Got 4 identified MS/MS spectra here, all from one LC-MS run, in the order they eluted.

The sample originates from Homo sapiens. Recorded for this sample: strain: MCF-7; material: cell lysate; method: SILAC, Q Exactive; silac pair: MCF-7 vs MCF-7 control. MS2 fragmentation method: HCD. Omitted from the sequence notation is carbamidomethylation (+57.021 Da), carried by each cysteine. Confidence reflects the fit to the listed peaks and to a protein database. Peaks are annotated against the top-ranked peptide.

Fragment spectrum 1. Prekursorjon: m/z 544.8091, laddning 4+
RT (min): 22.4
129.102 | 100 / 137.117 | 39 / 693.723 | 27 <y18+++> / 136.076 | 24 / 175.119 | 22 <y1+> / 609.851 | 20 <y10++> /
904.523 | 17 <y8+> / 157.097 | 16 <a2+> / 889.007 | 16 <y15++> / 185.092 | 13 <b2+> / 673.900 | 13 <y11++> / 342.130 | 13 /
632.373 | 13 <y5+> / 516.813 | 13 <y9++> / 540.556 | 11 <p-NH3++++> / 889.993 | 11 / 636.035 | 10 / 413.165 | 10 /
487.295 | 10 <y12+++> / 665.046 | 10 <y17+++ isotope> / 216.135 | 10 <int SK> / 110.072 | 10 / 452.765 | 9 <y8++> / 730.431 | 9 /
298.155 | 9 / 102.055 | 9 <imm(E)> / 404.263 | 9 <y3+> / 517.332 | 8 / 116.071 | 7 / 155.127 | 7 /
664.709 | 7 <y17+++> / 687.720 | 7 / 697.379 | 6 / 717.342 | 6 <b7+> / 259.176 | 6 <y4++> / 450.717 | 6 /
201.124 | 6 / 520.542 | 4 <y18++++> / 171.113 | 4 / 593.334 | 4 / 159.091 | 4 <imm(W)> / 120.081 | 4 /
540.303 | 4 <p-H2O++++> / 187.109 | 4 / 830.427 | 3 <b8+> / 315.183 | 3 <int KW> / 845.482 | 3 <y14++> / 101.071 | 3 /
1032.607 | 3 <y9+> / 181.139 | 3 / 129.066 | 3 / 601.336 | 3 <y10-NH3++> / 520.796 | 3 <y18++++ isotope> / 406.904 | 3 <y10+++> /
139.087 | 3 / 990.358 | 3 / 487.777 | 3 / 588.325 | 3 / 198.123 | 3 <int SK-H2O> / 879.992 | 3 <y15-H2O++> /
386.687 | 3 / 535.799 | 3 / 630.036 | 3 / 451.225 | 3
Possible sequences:
1. PSSKSTEIKWKSGKDLTKR (confidence 99%)
PTMs: none
Chemical formula: C95H162N28O30
Mass error: +2.8 ppm
Explained intensity: 47%

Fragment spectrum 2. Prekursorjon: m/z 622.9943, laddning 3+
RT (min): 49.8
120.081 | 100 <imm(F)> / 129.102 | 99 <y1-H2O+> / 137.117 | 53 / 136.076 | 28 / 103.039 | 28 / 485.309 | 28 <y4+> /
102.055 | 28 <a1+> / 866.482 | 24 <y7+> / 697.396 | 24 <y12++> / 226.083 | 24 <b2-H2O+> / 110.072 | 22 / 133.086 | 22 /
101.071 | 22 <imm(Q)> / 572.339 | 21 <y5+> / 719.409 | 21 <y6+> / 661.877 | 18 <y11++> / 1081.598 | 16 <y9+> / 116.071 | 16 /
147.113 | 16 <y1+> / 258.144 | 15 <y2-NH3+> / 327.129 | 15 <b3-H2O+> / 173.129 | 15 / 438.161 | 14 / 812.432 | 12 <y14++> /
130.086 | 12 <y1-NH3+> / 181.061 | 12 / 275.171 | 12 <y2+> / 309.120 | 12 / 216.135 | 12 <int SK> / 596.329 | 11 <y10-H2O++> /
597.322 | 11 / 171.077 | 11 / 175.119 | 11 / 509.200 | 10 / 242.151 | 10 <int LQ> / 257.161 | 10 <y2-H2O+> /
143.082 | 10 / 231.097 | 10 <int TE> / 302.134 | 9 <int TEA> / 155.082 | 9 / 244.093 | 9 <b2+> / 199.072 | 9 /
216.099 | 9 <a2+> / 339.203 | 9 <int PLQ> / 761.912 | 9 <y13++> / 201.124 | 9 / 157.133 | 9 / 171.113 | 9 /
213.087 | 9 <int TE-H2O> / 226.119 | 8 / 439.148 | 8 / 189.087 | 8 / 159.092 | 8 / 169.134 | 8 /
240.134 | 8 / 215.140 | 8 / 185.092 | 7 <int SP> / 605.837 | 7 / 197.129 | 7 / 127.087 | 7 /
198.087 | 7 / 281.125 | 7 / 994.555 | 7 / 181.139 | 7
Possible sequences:
1. Q[Deamidated]NTEALQSKFFSPLQK (confidence 90%)
2. QN[Deamidated]TEALQSKFFSPLQK (confidence 5%)
Positional isomers that this scan does not fully resolve.
PTMs: deamidation on Q1
Chemical formula: C84H131N21O27
Mass error: +4.7 ppm
Explained intensity: 59%

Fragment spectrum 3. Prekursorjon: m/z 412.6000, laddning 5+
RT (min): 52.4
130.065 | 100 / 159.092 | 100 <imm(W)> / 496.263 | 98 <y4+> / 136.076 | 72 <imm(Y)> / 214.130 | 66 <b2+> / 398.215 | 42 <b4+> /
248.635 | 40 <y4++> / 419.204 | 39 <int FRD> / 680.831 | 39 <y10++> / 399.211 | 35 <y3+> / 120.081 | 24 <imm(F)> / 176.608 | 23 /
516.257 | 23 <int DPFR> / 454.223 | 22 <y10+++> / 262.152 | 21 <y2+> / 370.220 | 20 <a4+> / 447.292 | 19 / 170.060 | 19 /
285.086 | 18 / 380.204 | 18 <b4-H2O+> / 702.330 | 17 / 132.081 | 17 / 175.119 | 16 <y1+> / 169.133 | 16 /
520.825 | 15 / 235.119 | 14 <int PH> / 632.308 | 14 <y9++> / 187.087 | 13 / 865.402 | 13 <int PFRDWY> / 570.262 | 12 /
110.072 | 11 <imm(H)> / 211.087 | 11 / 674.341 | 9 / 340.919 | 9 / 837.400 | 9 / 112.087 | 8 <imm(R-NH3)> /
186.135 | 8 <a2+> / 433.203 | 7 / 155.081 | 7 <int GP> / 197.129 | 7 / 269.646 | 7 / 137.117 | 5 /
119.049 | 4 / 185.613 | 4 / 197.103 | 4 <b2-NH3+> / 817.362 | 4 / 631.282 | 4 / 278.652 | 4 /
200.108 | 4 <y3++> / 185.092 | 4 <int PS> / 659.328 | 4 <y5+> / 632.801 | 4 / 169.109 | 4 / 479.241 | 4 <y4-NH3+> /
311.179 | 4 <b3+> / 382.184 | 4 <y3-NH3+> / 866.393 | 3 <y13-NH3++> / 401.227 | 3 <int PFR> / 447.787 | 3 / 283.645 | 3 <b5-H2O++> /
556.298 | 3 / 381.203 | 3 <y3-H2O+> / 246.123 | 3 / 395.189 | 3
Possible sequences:
1. RGPSWDPFRDWYPHSR (confidence 99%)
PTMs: none
Chemical formula: C95H127N29O24
Mass error: +1.3 ppm
Explained intensity: 68%

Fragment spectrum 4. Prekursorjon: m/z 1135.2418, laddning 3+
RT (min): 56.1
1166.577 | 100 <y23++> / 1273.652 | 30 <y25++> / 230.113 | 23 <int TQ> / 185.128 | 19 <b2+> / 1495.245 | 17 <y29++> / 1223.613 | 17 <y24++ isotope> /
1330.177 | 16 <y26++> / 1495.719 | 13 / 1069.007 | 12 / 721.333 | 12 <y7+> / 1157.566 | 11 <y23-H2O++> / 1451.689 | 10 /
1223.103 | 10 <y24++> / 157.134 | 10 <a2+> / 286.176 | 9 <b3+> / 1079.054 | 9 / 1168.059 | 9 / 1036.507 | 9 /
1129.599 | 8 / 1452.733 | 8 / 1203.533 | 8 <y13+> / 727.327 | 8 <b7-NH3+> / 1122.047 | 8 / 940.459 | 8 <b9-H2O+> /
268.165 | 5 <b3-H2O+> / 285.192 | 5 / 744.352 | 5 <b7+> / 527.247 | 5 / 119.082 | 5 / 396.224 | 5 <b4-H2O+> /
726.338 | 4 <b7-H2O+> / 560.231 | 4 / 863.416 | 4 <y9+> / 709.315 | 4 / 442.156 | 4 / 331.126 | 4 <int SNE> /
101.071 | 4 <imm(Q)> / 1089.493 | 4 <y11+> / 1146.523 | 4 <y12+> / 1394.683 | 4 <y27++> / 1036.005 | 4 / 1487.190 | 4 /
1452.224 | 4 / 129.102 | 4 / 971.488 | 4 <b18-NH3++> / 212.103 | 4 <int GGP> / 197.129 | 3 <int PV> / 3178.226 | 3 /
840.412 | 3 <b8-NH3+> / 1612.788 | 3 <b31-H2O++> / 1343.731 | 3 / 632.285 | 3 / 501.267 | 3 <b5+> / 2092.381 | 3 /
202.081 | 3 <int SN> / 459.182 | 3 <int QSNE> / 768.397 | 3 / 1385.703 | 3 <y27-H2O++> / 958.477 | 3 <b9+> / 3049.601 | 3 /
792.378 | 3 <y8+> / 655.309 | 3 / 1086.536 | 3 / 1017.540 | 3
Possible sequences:
1. LATQSNEITIPVTFESRAQLGGPEAAKSDETAA selected as M+1 (confidence 90%)
PTMs: none
Chemical formula: C145H236N40O54
Explained intensity: 71%